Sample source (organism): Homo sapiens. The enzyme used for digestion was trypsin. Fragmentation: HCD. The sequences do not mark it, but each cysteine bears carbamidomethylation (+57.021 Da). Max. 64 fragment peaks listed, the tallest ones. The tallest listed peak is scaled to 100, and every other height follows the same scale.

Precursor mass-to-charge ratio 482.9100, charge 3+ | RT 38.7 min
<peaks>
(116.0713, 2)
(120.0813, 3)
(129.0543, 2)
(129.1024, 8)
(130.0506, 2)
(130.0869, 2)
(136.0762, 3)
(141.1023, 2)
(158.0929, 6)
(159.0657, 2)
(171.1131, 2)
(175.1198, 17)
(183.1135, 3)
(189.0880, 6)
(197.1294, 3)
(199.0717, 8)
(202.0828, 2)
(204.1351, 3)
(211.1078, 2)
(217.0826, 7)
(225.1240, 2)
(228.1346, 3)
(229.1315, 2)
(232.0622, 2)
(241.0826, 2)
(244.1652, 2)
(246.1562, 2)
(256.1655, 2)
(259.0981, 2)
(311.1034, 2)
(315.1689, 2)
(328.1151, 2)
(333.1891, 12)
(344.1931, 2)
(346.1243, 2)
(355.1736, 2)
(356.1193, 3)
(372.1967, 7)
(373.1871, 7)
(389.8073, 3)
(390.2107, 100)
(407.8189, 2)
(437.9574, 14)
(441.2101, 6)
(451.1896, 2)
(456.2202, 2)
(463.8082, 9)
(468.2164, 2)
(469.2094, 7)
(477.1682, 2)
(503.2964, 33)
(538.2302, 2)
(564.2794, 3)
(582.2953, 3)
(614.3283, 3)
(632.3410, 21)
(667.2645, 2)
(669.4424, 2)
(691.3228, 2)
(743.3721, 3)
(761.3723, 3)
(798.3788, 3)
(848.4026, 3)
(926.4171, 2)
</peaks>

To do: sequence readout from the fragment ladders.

The uncharged mass of the precursor at m/z 482.9100 (3+) is 1445.708 Da.

The y ladder begins at 19.018 (water plus a proton) and is read from the C-terminus:
y1 175.1198: +156.1020 = R
y2 246.1562: +71.0364 = A
y3 333.1891: +87.0329 = S
y4 390.2107: +57.0216 = G
y5 503.2964: +113.0857 = L/I
y6 632.3410: +129.0446 = E
y7 761.3723: +129.0313 = E
y8 848.4026: +87.0303 = S
MH+ minus the last y ion: 598.31 = a gap of unknown composition

With a proton (1.007) as the starting point, the b ladder from the N-terminus reads:
b2 228.1346: +227.1273 = maybe A + R, or L/I + N, or Q + V; order not shown
b3 315.1689: +87.0343 = S

Joining the ladders at b 315.1689 and y 848.4026: 284.15 = maybe Q + R; order not shown

From these steps alone: [gap 227.1273]S[gap 284.15]SEELGSAR. Leu and Ile weigh the same, so both are written L.

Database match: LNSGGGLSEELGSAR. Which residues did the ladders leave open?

LN accounts for the 227.1273 gap (calc. 227.127).
GGGL accounts for the 284.15 gap (calc. 284.148).
Total: 1445.711 Da calculated, 1445.708 Da from the precursor.

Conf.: 0.99
Explained peaks:
158.0929,y1-NH3
171.1131,int(GL)
175.1198,y1
189.0880,int(SE-CO)
199.0717,int(SE-H2O)
202.0828,int(NS)
211.1078,b2-NH3
217.0826,int(SE)
228.1346,b2
229.1315,y2-NH3
246.1562,y2
315.1689,b3
328.1151,int(SEE-H2O)
333.1891,y3
346.1243,int(SEE)
372.1967,y4-H2O
373.1871,y4-NH3
390.2107,y4
468.2164,b6-H2O
469.2094,b6-NH3
503.2964,y5
582.2953,b7-NH3
614.3283,y6-H2O
632.3410,y6
743.3721,y7-H2O
761.3723,y7
848.4026,y8
926.4171,b10-H2O